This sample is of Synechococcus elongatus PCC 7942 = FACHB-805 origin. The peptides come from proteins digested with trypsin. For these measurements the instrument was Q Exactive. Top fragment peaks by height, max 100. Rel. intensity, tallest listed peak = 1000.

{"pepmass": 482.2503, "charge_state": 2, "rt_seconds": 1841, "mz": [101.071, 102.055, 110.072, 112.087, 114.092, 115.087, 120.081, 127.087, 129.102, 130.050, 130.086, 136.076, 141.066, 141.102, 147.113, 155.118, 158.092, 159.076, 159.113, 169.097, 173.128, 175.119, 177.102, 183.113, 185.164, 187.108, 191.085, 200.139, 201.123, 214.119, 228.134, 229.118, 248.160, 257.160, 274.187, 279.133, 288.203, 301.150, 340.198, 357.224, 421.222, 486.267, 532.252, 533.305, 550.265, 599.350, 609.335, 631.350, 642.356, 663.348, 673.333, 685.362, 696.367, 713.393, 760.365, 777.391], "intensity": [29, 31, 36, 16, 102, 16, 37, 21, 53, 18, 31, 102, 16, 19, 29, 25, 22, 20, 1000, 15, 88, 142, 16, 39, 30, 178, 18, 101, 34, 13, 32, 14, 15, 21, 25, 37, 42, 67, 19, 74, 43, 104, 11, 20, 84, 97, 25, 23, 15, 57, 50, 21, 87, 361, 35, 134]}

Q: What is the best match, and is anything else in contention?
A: SVNLEM(+15.99)VR
Posterior probability: 0.99
Other possibilities: none close

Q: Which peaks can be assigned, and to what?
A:
- a2, 159.113
- y6-CH4SO, 713.393
- b2, 187.108
- y1, 175.119
- y6, 777.391
- y4-CH4SO, 486.267
- int(NL-CO), 200.139
- y5-CH4SO, 599.350
- y4, 550.265
- y3-CH4SO, 357.224
- b3, 301.150
- y5, 663.348
- y3, 421.222
- y6-NH3, 760.365
- int(NL), 228.134
- Imm-E, 102.055
- y2, 274.187
- y1-NH3, 158.092
- y2-NH3, 257.160
- Imm-R-NH3, 112.087
- b2-H2O, 169.097
- int(VN), 214.119
- y4-H2O, 532.252

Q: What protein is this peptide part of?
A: Nuclease (SNase-like) (Synpcc7942_2144, Q31L95), residues 104 to 111 (not unique: other genes encoding it, 1).

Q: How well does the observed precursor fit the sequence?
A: That is an error of +0.6 ppm, since the calculated m/z is 482.2500.